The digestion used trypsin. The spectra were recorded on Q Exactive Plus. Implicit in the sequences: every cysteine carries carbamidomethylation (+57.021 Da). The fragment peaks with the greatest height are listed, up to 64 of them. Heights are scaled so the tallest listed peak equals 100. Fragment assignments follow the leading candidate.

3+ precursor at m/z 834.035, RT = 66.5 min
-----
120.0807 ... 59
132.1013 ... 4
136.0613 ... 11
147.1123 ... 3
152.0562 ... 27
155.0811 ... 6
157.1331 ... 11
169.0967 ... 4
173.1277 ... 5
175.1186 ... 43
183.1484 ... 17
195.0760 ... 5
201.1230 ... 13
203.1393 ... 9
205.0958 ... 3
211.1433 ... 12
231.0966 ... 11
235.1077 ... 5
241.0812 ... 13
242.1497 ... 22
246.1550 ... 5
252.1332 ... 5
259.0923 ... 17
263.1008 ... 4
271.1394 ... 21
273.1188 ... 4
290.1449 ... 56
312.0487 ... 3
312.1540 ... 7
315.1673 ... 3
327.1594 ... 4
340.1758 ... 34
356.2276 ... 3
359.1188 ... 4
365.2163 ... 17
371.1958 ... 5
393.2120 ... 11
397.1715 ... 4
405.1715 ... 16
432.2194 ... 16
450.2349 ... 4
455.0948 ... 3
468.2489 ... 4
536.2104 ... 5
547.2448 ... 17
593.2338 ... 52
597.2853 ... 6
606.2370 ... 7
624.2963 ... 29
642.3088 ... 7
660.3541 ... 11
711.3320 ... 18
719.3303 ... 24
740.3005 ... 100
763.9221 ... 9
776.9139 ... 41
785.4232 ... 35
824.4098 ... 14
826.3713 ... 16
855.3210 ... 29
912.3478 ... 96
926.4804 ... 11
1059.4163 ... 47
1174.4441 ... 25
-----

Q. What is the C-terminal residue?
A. R, arginine.

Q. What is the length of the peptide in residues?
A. 22 amino acid residues.

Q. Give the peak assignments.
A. 175.1186 y1+; 290.1449 y2+; 405.1715 y3+; 536.2104 y4+; 593.2338 y5+; 740.3005 y6+; 855.3210 y7+; 912.3478 y8+; 1059.4163 y9+; 1174.4441 y10+; 259.0923 b2+; 642.3088 b6+; 273.1188 y2-NH3+; 241.0812 b2-H2O+; 397.1715 b4-H2O+; 624.2963 b6-H2O+; 711.3320 b7-H2O+; 824.4098 b8-H2O+; 231.0966 a2+; 173.1277 internal IS-CO; 201.1230 internal IS; 205.0958 internal FG; 235.1077 internal DF-CO; 242.1497 internal LQ; 263.1008 internal DF; 271.1394 internal VGN; 315.1673 internal NIS; 359.1188 internal END; 120.0807 imm(F)

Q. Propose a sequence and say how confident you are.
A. EEVGNISILQENDFGDFGMDDR (0.99)

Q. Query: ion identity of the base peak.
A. The m/z 740.3005 peak is y6+, meaning the last 6 residues (FGMDDR), charge 1+.

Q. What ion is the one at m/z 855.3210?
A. That peak, m/z 855.3210, is y7+: the last 7 residues (DFGMDDR), charge 1+.

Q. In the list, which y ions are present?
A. y1, y2, y3, y4, y5, y6, y7, y8, y9 and y10.